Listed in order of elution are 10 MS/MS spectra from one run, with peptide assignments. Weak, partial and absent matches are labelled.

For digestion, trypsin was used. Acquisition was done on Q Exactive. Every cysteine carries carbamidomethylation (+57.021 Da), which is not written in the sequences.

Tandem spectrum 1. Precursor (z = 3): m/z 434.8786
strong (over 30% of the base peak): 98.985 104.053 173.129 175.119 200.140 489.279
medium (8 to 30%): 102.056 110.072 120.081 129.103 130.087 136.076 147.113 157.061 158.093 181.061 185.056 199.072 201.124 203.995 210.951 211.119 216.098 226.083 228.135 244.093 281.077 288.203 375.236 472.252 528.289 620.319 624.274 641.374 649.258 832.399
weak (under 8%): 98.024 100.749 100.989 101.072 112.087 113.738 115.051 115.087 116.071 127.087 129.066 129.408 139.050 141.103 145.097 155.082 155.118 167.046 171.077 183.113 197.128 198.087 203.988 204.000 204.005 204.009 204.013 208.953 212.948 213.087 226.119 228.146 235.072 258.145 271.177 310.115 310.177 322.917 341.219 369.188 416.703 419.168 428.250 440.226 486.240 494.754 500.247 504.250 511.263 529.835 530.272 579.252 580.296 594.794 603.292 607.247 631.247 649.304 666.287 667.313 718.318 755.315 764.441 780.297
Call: NEARPDMNSLR [0.99]
Chemical formula: C51H87N19O19S
Monoisotopic mass: 1301.6146 Da
Observed mass: 1301.614 Da
Marked peaks: [(102.056, "imm. E"), (104.053, "imm. M"), (112.087, "imm. R-NH3"), (158.093, "y1-NH3"), (175.119, "y1"), (216.098, "a2"), (226.083, "b2-H2O"), (244.093, "b2"), (271.177, "y2-NH3"), (288.203, "y2"), (369.188, "internal RPD"), (375.236, "y3"), (416.703, "y7++"), (440.226, "internal ARPD"), (472.252, "y4-NH3"), (486.240, "y8-NH3++"), (489.279, "y4"), (494.754, "y8++"), (530.272, "y9++"), (594.794, "y10++"), (603.292, "y5-NH3"), (620.319, "y5"), (666.287, "b6-NH3"), (718.318, "y6-NH3"), (832.399, "y7")]

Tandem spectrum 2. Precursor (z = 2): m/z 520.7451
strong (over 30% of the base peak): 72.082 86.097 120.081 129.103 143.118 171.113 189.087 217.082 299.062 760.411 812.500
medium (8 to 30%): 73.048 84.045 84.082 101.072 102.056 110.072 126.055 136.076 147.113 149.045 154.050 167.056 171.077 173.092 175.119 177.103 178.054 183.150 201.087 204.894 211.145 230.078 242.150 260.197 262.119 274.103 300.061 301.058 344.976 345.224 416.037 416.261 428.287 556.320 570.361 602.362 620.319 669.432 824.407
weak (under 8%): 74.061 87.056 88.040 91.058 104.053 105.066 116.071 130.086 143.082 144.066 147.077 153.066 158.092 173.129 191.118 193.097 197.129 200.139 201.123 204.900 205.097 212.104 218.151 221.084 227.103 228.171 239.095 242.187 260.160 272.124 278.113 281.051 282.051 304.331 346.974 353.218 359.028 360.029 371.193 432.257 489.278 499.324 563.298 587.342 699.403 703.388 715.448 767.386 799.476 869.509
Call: SEGFGM[Oxidation]AGLR [0.90]
Chemical formula: C43H69N13O15S
Monoisotopic mass: 1039.4757 Da
Observed mass: 1039.476 Da
Marked peaks: [(84.045, "imm. E-H2O"), (86.097, "imm. L/I"), (102.056, "imm. E"), (104.053, "imm. M"), (120.081, "imm. F"), (158.092, "y1-NH3"), (175.119, "y1"), (189.087, "a2"), (217.082, "b2"), (242.150, "internal AGL"), (262.119, "internal GFG"), (274.103, "b3"), (345.224, "y3"), (416.261, "y4"), (556.320, "y6-CH4SO"), (563.298, "y5"), (620.319, "y6"), (703.388, "y7-CH4SO"), (760.411, "y8-CH4SO"), (767.386, "y7"), (824.407, "y8")]

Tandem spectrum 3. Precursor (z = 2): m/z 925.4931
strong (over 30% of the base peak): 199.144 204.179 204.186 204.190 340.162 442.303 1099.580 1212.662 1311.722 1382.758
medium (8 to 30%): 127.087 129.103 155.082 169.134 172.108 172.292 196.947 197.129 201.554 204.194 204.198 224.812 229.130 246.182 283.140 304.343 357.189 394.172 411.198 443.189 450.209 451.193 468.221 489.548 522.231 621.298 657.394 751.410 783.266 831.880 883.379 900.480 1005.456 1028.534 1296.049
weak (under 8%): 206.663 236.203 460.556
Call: GPGQQAVIAQQN[Deamidated]SGAPVVK [0.60]; alternatively GPGQQAVIAQQ[Deamidated]NSGAPVVK [0.35]
Positional isomers that this scan does not fully resolve.
Observed mass: 1848.972 Da
Marked peaks (best match): [(127.087, "a2"), (129.103, "y1-H2O"), (155.082, "b2"), (169.134, "internal PV-CO"), (197.129, "internal PV"), (199.144, "internal VV"), (246.182, "y2"), (283.140, "internal PGQ"), (340.162, "b4"), (411.198, "internal PGQQ"), (442.303, "y4"), (443.189, "internal AQQN[Deamidated]"), (450.209, "b5-H2O"), (451.193, "b5-NH3"), (468.221, "b5"), (522.231, "b6-NH3"), (621.298, "b7-NH3"), (657.394, "y7"), (751.410, "b8"), (900.480, "y9"), (1028.534, "y10"), (1099.580, "y11"), (1212.662, "y12"), (1311.722, "y13"), (1382.758, "y14")]

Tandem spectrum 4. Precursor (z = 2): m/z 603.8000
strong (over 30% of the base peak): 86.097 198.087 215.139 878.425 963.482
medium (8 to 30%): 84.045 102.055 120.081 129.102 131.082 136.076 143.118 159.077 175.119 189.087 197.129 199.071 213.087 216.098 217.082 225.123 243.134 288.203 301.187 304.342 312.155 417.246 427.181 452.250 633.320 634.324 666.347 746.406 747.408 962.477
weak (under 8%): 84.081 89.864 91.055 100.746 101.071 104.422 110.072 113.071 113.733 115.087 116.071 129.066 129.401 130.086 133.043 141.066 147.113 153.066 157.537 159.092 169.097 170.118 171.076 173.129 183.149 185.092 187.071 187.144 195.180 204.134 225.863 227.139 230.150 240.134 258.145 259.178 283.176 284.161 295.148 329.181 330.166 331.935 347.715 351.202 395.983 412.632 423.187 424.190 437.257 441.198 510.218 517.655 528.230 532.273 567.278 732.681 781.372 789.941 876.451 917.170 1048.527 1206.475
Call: ASGLPDVDTFGK [0.90]
Chemical formula: C53H83N13O19
Monoisotopic mass: 1205.5928 Da
Observed mass: 1205.585 Da
Marked peaks: [(84.081, "imm. K-NH3"), (86.097, "imm. L/I"), (120.081, "imm. F"), (129.102, "y1-H2O"), (130.086, "y1-NH3"), (131.082, "a2"), (141.066, "b2-H2O"), (147.113, "y1"), (159.077, "b2"), (198.087, "b3-H2O"), (204.134, "y2"), (216.098, "b3"), (240.134, "internal SGL-H2O"), (258.145, "internal SGL"), (301.187, "a4"), (312.155, "internal PDV"), (329.181, "b4"), (351.202, "y3"), (427.181, "internal PDVD"), (452.250, "y4"), (528.230, "internal PDVDT"), (567.278, "y5"), (666.347, "y6"), (781.372, "y7"), (878.425, "y8"), (1048.527, "y10")]

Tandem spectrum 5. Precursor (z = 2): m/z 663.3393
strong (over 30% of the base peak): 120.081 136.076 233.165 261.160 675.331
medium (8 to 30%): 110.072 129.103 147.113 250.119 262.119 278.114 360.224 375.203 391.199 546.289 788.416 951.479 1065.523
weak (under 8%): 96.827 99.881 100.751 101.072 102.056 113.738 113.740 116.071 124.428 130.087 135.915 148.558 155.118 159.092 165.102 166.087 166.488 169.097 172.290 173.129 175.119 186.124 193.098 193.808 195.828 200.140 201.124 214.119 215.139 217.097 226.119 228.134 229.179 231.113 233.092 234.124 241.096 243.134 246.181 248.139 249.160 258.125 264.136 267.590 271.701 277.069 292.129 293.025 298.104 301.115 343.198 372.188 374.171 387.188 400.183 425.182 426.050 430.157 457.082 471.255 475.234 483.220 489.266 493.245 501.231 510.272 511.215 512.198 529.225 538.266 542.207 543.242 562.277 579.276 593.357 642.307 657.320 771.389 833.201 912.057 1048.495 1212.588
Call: no reliable match
Observed mass: 1324.664 Da

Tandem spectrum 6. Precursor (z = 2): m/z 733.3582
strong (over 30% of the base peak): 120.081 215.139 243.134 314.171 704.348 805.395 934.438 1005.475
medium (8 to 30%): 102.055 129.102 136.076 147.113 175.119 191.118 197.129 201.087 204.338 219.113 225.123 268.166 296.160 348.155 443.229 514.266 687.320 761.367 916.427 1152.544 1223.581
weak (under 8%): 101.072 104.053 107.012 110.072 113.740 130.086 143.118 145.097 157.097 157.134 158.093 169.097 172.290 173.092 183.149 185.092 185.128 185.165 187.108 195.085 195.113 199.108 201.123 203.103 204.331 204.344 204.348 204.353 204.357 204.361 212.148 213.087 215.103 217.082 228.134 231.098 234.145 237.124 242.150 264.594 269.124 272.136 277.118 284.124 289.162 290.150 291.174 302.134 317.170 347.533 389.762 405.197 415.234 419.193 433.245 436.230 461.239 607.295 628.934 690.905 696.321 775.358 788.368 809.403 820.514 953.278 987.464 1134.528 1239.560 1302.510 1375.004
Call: no confident match
Observed mass: 1464.702 Da

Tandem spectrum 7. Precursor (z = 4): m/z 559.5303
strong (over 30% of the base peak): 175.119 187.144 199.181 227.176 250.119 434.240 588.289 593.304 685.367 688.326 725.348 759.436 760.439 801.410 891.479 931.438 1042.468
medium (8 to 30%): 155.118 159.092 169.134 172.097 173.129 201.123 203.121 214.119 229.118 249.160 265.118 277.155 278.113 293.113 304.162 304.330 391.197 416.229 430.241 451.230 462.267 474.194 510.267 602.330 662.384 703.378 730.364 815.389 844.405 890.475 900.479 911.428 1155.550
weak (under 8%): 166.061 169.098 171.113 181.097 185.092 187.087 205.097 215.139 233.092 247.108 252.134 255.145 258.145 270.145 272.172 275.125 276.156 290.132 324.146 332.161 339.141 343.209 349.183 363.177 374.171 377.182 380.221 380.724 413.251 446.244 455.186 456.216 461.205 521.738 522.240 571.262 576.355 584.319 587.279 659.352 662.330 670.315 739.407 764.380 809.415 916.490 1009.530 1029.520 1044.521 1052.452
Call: KGFTPATVNYLMWHHFER isolated at M+1 [0.99]
Chemical formula: C105H148N28O25S
Monoisotopic mass: 2233.0891 Da
Observed mass: 2234.092 Da (M+1 peak)
Marked peaks: [(159.092, "imm. W"), (169.098, "b2-NH3"), (175.119, "y1"), (252.134, "internal TPA-H2O"), (270.145, "internal TPA"), (304.162, "y2"), (363.177, "y5++"), (377.182, "internal VNY"), (391.197, "internal NYL"), (416.229, "b4-H2O"), (434.240, "b4"), (451.230, "y3"), (455.186, "internal MWH"), (456.216, "y6++"), (461.205, "internal WHH"), (521.738, "y7++"), (522.240, "internal NYLM"), (571.262, "y4-NH3"), (584.319, "b6-H2O"), (588.289, "y4"), (602.330, "b6"), (685.367, "b7-H2O"), (703.378, "b7"), (725.348, "y5"), (911.428, "y6"), (916.490, "b9"), (1042.468, "y7"), (1155.550, "y8")]

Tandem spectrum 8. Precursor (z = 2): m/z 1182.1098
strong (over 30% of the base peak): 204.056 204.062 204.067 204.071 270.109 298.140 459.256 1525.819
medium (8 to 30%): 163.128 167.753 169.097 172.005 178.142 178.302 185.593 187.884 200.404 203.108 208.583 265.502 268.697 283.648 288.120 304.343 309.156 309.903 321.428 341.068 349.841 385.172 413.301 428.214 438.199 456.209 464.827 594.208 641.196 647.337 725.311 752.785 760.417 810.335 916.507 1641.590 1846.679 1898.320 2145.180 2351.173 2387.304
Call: PAESAPGDIPDGLLNGVLSTPSGAK [0.90]
Chemical formula: C102H167N27O37
Monoisotopic mass: 2362.2016 Da
Observed mass: 2362.205 Da
Marked peaks: [(169.097, "b2"), (270.109, "internal PGD"), (288.120, "internal AES"), (298.140, "b3"), (385.172, "b4"), (428.214, "a5"), (438.199, "b5-H2O"), (456.209, "b5"), (459.256, "y5"), (647.337, "y7"), (725.311, "b8"), (760.417, "y8"), (916.507, "y10"), (1525.819, "y16")]

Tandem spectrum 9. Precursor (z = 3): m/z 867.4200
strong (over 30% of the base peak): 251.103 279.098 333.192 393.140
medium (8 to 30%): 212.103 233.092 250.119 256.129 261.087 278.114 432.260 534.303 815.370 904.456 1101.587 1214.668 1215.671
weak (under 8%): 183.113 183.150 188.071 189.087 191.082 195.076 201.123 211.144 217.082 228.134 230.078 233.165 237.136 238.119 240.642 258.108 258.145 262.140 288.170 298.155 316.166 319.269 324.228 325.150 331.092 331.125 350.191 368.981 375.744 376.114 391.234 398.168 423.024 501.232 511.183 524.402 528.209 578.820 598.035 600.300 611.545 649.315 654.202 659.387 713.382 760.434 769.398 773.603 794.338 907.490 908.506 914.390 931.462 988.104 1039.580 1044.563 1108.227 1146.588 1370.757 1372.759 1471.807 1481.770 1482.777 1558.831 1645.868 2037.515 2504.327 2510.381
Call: DYDYDNPASSTGVIGHFTQVVWK isolated at M+1 [0.85]; alternatively something else [0.15]
Chemical formula: C118H167N29O38
Monoisotopic mass: 2598.2027 Da
Observed mass: 2599.238 Da (M+1 peak)
Marked peaks: [(189.087, "internal ST"), (212.103, "internal NP"), (228.134, "internal QV"), (230.078, "internal DN"), (238.119, "internal PAS-H2O"), (251.103, "a2"), (256.129, "internal PAS"), (258.145, "internal TGV"), (261.087, "b2-H2O"), (279.098, "b2"), (316.166, "y2-NH3"), (333.192, "y2"), (376.114, "b3-H2O"), (393.140, "internal YDN"), (398.168, "internal DNPA"), (432.260, "y3"), (501.232, "internal PASSTG"), (654.202, "b5-H2O"), (659.387, "y5"), (760.434, "y6"), (1044.563, "y8"), (1101.587, "y9"), (1214.668, "y10"), (1215.671, "y10 M+1"), (1370.757, "y12"), (1471.807, "y13"), (1558.831, "y14"), (1645.868, "y15")]

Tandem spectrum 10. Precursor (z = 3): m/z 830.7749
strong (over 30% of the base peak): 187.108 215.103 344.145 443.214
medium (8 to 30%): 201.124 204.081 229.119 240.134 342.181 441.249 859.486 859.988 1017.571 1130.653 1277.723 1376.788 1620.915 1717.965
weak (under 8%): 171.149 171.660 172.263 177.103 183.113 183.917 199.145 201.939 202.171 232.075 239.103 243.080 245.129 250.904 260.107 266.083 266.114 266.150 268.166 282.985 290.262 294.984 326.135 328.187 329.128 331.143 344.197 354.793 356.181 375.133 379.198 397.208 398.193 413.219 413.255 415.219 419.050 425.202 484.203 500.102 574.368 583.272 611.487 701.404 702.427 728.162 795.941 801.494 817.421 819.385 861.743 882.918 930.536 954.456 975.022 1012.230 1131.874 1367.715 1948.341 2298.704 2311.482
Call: DVEVVCAPPFVFLSEVQGSLR[Methyl]K [0.80]; alternatively something else [0.20]
Observed mass: 2489.303 Da
Marked peaks: [(171.149, "internal VV-CO"), (183.113, "internal LS-H2O"), (187.108, "a2"), (199.145, "internal VV"), (201.124, "internal LS"), (204.081, "internal CA-CO"), (215.103, "b2"), (229.119, "internal VE"), (232.075, "internal CA"), (245.129, "internal PF"), (260.107, "internal VC"), (266.150, "internal APP"), (326.135, "b3-H2O"), (328.187, "internal VEV"), (329.128, "internal CAP"), (331.143, "internal VCA"), (342.181, "internal PPF"), (344.145, "b3"), (344.197, "internal PFV"), (413.219, "internal APPF"), (415.219, "a4"), (425.202, "b4-H2O"), (441.249, "internal PPFV"), (443.214, "b4"), (574.368, "y5"), (701.404, "internal PPFVFL"), (702.427, "y6"), (801.494, "y7"), (859.486, "y15++"), (859.988, "y15++ M+1"), (930.536, "y8"), (975.022, "y17++"), (1017.571, "y9"), (1130.653, "y10"), (1277.723, "y11"), (1376.788, "y12"), (1620.915, "y14"), (1717.965, "y15")]